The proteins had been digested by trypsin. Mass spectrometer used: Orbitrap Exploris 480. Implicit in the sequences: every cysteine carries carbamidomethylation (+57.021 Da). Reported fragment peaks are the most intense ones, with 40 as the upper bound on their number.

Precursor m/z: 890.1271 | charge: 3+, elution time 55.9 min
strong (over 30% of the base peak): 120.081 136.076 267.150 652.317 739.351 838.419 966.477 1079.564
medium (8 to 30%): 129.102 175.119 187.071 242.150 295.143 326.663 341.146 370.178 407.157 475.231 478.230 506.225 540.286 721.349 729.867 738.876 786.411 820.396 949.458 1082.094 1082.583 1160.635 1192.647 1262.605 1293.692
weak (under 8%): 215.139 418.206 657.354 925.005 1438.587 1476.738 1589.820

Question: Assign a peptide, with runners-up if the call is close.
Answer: {"GEYGVTNVGKQELTLIQVSPHNER": "99%"}

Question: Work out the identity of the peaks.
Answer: y8 at 966.477, y6 at 739.351, y7 at 838.419, y5 at 652.317, y9 at 1079.564, imm Y at 136.076, y11 at 1293.692, b14-H2O^2 at 729.867, y10 at 1192.647, b4 at 407.157, y8-NH3^2 at 475.231, y8-NH3 at 949.458, y1 at 175.119, b14^2 at 738.876, b5 at 506.225, b15-H2O^2 at 786.411, y5^2 at 326.663, a5 at 478.230, b2 at 187.071, b12 at 1262.605, internal-IQ at 242.150, y6^2 at 370.178, y9^2 at 540.286, b14 at 1476.738, y16^2 at 925.005, b15 at 1589.820, internal-LT at 215.139, y3 at 418.206

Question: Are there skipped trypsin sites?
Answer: Yes, 1: after K10.

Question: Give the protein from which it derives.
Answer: Vitellogenin domain-containing protein (apobb.1, A0A8C4GX89), residues 259 to 282; number of other genes with the same peptide: 1.